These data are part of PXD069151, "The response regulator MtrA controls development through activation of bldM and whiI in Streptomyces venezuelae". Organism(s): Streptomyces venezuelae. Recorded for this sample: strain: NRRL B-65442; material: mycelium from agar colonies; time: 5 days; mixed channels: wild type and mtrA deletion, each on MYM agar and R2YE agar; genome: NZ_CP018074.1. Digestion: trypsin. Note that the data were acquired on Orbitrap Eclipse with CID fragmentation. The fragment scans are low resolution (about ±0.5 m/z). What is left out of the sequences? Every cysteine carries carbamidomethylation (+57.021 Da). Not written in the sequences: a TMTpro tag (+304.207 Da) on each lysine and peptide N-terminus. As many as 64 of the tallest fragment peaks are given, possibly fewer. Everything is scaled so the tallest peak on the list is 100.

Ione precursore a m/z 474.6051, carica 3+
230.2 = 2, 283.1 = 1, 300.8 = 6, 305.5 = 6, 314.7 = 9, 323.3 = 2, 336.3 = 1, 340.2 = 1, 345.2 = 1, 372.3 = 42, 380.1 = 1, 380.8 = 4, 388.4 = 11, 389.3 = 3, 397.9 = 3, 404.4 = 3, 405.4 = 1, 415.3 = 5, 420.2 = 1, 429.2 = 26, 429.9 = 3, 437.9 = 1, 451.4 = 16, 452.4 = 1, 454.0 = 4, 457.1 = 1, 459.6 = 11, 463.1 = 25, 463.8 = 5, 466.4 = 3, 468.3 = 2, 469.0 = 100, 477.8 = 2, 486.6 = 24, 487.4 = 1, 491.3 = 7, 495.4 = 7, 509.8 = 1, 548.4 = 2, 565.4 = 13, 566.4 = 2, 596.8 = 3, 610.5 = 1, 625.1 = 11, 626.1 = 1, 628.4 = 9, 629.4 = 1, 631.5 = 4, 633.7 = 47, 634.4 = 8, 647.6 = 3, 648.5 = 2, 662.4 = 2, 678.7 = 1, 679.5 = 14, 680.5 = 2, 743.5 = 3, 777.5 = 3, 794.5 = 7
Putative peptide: VSHDNNK (99%)
Molecular formula: C48[13C]14H102N14[15N]4O19
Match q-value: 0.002
Termini: one end was not made by the enzyme
Order taken from the database: none
Peak identities: b(3)++ 314.7; b(4)++ 372.3; y(4)++ 397.9; b(1) 404.4; b(1) M+1 405.4; b(5)++ 429.2; y(1) 451.4; y(1) M+1 452.4; y(5)++ 466.4; precursor-H2O+++ 469.0; b(6)++ 486.6; b(2) 491.3; y(2) 565.4; y(2) M+1 566.4; b(3) 628.4; b(3) M+1 629.4; y(3) 679.5; y(3) M+1 680.5; b(4) 743.5; y(4)-NH3 777.5; y(4) 794.5